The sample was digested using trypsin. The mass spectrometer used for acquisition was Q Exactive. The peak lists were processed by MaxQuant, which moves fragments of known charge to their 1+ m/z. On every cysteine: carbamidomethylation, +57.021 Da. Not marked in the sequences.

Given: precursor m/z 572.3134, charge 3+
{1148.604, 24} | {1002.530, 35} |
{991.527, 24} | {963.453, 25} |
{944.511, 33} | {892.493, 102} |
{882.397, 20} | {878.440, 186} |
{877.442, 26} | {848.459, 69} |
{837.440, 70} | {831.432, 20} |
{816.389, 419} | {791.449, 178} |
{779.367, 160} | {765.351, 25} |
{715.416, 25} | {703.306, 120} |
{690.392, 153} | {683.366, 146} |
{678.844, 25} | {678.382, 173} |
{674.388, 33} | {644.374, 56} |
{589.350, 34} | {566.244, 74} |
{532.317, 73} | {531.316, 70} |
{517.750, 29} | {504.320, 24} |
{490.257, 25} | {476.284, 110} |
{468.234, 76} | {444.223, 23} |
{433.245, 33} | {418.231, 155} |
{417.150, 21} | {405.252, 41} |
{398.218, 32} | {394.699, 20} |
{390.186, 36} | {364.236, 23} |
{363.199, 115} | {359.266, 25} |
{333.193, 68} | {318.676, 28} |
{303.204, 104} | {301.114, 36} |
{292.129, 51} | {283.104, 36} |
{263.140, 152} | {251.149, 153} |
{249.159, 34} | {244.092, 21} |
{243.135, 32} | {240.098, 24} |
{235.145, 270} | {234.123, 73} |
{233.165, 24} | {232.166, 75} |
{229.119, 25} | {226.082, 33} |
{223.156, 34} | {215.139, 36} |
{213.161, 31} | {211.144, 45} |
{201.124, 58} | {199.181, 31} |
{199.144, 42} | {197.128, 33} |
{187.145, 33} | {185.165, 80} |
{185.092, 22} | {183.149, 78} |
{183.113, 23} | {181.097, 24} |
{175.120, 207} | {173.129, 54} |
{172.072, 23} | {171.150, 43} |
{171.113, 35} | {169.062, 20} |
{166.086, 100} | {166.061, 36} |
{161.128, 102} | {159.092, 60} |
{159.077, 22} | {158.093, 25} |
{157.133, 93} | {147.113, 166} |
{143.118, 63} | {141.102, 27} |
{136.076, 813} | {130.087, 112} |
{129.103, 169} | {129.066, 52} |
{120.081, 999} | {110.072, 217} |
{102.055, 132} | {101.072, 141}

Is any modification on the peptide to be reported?
No modification to report.

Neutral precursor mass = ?
Subtract 1.00728 from the m/z and multiply the result by 3: 1713.918 Da.

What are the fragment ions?
y1 +K (147.113), y3 +LV (359.266), y5 +TE (589.350), y6 +T (690.392), y7 +T (791.449), y8 +T (892.493), b2 +VY (263.140), b4 +LG (433.245), b5 +V (532.317), y1-H2O (129.103), y1-NH3 (130.087), y9-H2O (1002.530), a2 (235.145), a4 (405.252), a5 (504.320), Q immonium (101.072), E immonium (102.055), Y immonium (136.076)

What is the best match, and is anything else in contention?
VYLGVYQTTTTELVK
Probability: 0.99
Alternatives: none found

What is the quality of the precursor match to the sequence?
Since the calculated m/z is 572.3136, the error works out to -0.3 ppm.

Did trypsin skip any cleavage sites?
None.